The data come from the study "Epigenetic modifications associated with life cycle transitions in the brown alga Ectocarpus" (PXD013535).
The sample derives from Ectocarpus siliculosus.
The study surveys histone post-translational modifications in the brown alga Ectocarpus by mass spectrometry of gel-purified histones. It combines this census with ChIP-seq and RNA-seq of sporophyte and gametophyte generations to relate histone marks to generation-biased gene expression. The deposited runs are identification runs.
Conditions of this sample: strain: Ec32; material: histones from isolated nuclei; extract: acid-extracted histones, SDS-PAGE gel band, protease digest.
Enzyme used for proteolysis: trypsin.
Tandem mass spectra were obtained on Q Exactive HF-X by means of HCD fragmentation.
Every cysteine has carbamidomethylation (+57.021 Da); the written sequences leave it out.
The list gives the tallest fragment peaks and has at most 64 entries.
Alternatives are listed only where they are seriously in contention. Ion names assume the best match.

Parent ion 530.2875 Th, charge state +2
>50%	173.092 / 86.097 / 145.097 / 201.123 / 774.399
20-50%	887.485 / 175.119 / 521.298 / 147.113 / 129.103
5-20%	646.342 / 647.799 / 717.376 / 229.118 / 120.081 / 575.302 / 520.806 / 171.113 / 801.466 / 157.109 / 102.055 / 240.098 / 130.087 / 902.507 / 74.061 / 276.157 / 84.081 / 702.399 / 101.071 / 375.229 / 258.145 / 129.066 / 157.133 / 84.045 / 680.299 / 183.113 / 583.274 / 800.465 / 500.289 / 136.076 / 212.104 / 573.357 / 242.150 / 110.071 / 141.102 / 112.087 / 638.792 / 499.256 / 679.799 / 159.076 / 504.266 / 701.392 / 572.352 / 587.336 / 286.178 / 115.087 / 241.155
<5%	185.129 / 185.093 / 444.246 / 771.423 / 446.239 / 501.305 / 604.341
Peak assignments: a1 74.061 | imm E-H2O 84.045 | imm K-NH3 84.081 | imm L/I 86.097 | internal-GA-CO 101.071 | imm E 102.055 | internal-GA 129.066 | y1-H2O 129.103 | y1-NH3 130.087 | a2 145.097 | y1 147.113 | internal-AL-CO 157.133 | internal-LG 171.113 | b2 173.092 | internal-AL 185.129 | internal-EV-CO 201.123 | internal-EV 229.118 | internal-ALG 242.150 | y2-H2O 258.145 | y2 276.157 | b3 286.178 | y3 375.229 | y9^2 444.246 | y4 504.266 | y5 575.302 | y6 646.342 | y7 717.376 | y8 774.399 | y9 887.485
First choice: TALGAAAEVEK - 99%
PTMs: none
Formula: C45H78N12O17
Precursor error: -0.3 ppm
Share of listed intensity explained: 69%
Bond coverage: 9 of 10
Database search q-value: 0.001
Source protein: Large ribosomal subunit protein uL4 C-terminal domain-containing protein (Esi_0454_0002, D7G1N6)
Taxon: Ectocarpus siliculosus
Peptide ends: one end was not made by the enzyme